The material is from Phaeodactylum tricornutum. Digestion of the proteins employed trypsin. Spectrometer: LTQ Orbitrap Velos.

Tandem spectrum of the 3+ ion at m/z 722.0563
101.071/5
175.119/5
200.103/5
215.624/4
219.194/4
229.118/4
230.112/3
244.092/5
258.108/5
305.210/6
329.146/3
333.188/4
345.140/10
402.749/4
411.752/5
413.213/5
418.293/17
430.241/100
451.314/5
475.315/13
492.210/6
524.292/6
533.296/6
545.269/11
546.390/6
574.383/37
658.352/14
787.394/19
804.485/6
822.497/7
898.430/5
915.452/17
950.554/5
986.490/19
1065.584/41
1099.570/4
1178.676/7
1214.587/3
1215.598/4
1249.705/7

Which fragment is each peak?
- 175.119: y1
- 333.188: y3
- 430.241: y4
- 215.624: y4++
- 545.269: y5
- 658.352: y6
- 787.394: y7
- 915.452: y8
- 986.490: y9
- 1099.570: y10
- 1214.587: y11
- 418.293: b1
- 475.315: b2
- 574.383: b3
- 822.497: b5
- 950.554: b6
- 1065.584: b7
- 1178.676: b8
- 1249.705: b9
- 413.213: y4-NH3
- 898.430: y8-NH3
- 804.485: b5-H2O
- 546.390: a3
- 200.103: internal AQ
- 229.118: internal DL
- 230.112: internal TQ
- 244.092: internal QD
- 258.108: internal QE
- 329.146: internal AQE
- 345.140: internal TQD
- 492.210: internal FTQD
- 101.071: Q immonium
- 305.210: intact tag
- 1215.598: y11 13C

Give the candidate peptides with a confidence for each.
1. [iTRAQ8plex]-LGVFTQDLAQELDPSAR (99%)

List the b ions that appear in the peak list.
b1, b2, b3, b5, b6, b7, b8 and b9.

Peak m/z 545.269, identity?
The ion y5 gives the peak at m/z 545.269; it corresponds to the last 5 residues (DPSAR), charge 1+.